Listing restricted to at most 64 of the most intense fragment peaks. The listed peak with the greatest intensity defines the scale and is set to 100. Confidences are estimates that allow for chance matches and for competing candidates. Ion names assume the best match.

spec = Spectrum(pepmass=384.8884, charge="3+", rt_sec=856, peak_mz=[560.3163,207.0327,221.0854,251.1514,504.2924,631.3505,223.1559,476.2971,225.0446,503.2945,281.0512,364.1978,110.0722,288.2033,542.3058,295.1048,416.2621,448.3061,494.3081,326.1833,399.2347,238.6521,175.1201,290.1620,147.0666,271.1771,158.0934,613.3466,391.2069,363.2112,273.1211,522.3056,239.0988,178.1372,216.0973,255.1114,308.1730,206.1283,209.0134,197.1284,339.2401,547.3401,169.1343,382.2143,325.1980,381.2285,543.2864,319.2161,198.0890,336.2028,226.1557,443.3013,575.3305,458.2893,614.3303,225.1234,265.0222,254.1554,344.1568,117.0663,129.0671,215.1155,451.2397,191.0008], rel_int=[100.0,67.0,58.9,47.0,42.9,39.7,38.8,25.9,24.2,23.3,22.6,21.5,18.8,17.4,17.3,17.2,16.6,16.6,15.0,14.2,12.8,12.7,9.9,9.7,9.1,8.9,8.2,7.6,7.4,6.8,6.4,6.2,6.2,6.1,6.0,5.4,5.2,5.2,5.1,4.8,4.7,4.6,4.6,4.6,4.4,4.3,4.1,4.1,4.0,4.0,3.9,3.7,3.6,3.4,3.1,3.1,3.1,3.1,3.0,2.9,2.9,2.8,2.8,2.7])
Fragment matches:
mz,ion
110.0722,Imm-H
129.0671,int AG
158.0934,y1-NH3
175.1201,y1
198.0890,int SQ-H2O
216.0973,int SQ
223.1559,a2
251.1514,b2
255.1114,int GSQ-H2O
271.1771,y2-NH3
273.1211,int GSQ
288.2033,y2
290.1620,b3-H2O
308.1730,b3
344.1568,int AGSQ
391.2069,b4-H2O
399.2347,y3-NH3
416.2621,y3
494.3081,a5
503.2945,y4
504.2924,b5-H2O
522.3056,b5
542.3058,y5-H2O
543.2864,y5-NH3
560.3163,y5
575.3305,b6-H2O
613.3466,y6-H2O
614.3303,y6-NH3
631.3505,y6
Best candidate: HLGTLAGSQIR [99%]
Precursor mass error: +2.0 ppm | Intensity explained: 56% | Backbone bonds with an ion: 8 of 10 | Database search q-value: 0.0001 | Protein's organism: Oryctolagus cuniculus | Measured neutral mass: 1151.643 Da

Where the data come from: Sample from Oryctolagus cuniculus. Recorded for this sample: strain: paternal line R; material: seminal plasma; extract: 1D SDS-PAGE gel slices, in-gel trypsin digest. Digestion of the proteins employed trypsin. Data acquired on TripleTOF 5600.